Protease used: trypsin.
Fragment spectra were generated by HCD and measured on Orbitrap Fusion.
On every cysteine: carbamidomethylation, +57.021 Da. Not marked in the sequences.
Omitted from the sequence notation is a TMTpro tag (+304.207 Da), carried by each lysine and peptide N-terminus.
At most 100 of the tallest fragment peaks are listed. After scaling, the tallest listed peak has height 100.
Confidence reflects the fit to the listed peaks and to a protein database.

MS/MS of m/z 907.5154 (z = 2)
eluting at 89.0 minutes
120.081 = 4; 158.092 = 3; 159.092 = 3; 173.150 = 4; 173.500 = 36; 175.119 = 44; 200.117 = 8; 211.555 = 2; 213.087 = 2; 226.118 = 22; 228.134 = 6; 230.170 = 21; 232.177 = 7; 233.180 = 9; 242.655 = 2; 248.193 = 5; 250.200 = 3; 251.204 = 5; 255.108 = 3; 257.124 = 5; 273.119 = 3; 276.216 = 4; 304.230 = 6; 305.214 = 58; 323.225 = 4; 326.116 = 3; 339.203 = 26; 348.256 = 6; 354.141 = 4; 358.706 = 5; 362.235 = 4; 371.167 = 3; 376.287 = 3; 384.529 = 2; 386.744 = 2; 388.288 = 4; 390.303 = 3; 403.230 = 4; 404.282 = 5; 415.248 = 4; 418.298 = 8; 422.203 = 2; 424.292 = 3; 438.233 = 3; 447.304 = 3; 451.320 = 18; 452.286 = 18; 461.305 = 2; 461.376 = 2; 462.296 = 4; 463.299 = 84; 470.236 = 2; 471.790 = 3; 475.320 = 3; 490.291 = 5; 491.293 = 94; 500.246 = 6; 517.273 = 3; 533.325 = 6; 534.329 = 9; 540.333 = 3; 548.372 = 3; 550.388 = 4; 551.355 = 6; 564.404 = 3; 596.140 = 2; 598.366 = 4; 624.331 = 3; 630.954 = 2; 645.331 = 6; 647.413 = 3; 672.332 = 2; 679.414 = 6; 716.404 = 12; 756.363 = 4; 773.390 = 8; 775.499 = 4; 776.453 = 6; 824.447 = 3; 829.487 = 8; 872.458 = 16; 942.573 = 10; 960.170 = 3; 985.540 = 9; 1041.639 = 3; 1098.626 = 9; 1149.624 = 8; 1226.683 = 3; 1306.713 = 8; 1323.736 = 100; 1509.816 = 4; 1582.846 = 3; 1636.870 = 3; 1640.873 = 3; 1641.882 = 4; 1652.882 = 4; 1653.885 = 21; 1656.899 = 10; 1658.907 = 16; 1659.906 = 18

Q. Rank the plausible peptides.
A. WPQLIVQQNLDR [99%]

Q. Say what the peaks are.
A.
158.092 → y1-17
159.092 → imm(W)
175.119 → y1
226.118 → PQ internal
228.134 → VQ internal
257.124 → QQ internal
273.119 → y2-17
305.214 → tag ion
339.203 → PQL internal
371.167 → QQN internal
403.230 → y3
452.286 → PQLI internal
463.299 → a1
470.236 → VQQN internal
491.293 → b1
500.246 → y4-17
517.273 → y4
551.355 → PQLIV internal
645.331 → y5
679.414 → PQLIVQ internal
716.404 → b3
756.363 → y6-17
773.390 → y6
829.487 → b4
872.458 → y7
942.573 → b5
985.540 → y8
1041.639 → b6
1098.626 → y9
1226.683 → y10
1306.713 → y11-17
1323.736 → y11